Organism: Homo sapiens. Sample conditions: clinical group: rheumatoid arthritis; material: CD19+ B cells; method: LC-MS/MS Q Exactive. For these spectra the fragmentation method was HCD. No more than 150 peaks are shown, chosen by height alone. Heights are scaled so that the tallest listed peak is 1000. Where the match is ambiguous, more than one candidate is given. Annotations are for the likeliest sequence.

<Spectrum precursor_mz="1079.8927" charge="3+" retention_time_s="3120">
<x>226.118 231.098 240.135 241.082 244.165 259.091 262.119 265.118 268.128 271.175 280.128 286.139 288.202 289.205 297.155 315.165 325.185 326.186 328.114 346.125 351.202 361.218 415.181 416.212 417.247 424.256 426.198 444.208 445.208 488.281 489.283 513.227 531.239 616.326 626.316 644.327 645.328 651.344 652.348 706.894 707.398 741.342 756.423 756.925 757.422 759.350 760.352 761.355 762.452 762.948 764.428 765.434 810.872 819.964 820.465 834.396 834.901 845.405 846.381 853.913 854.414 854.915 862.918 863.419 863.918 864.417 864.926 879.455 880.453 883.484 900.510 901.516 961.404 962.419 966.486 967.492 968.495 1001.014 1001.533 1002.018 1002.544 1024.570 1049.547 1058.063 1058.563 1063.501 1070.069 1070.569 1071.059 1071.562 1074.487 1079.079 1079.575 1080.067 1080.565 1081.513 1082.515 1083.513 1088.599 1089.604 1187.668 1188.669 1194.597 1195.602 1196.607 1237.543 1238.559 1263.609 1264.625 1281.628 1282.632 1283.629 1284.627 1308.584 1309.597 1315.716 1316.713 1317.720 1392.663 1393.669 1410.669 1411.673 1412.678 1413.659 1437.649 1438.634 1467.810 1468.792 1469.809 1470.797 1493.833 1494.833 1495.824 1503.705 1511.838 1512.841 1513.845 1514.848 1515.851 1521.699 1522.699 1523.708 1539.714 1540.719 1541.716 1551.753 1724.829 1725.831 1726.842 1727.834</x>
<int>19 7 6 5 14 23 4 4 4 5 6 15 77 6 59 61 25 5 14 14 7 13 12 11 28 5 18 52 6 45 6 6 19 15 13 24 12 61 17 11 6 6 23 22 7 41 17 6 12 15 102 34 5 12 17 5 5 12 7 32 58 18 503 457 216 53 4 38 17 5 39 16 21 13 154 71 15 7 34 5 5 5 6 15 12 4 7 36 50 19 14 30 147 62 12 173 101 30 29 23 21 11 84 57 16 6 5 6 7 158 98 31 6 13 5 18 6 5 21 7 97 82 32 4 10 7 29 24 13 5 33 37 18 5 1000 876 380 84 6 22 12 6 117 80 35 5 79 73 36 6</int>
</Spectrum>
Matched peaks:
288.202 → y2 +LR
417.247 → y3 +E
488.281 → y4 +A
651.344 → y5 +Y
764.428 → y6 +L
879.455 → y7 +D
966.486 → y8 +S
1081.513 → y9 +D
1194.597 → y10 +L
1281.628 → y11 +S
1410.669 → y12 +E
1539.714 → y13 +E
1724.829 → y15 +GK
862.918 → y15^2
271.175 → y2-NH3
1063.501 → y9-H2O
1263.609 → y11-H2O
1392.663 → y12-H2O
1521.699 → y13-H2O
853.913 → y15-H2O^2
1070.069 → b20-H2O^2
231.098 → int(EE-CO)
241.082 → int(EE-H2O)
259.091 → int(EE)
297.155 → int(GKE-H2O)
315.165 → int(GKE)
328.114 → int(EES-H2O)
346.125 → int(EES)
444.208 → int(GKEE)
289.205 → y2 isotope
445.208 → int(GKEE) isotope
489.283 → y4 isotope
652.348 → y5 isotope
765.434 → y6 isotope
854.414 → y15-H2O^2 isotope
854.915 → y15-H2O^2 2nd isotope
863.419 → y15^2 isotope
863.918 → y15^2 2nd isotope
864.417 → y15^2 3rd isotope
880.453 → y7 isotope
967.492 → y8 isotope
968.495 → y8 2nd isotope
1082.515 → y9 isotope
1083.513 → y9 2nd isotope
1195.602 → y10 isotope
1196.607 → y10 2nd isotope
1282.632 → y11 isotope
1283.629 → y11 2nd isotope
1284.627 → y11 3rd isotope
1393.669 → y12-H2O isotope
1411.673 → y12 isotope
1412.678 → y12 2nd isotope
1522.699 → y13-H2O isotope
1523.708 → y13-H2O 2nd isotope
1540.719 → y13 isotope
1541.716 → y13 2nd isotope
1725.831 → y15 isotope
1726.842 → y15 2nd isotope
1727.834 → y15 3rd isotope
Matches:
1. (ac)-ASSTKGQTKRNLAKGKEESLDSDLYAELR (fairly confident)
Chemical formula: C136H229N41O50 | Error: -2.3 ppm | Share of listed intensity explained: 50% | Taxon: Homo sapiens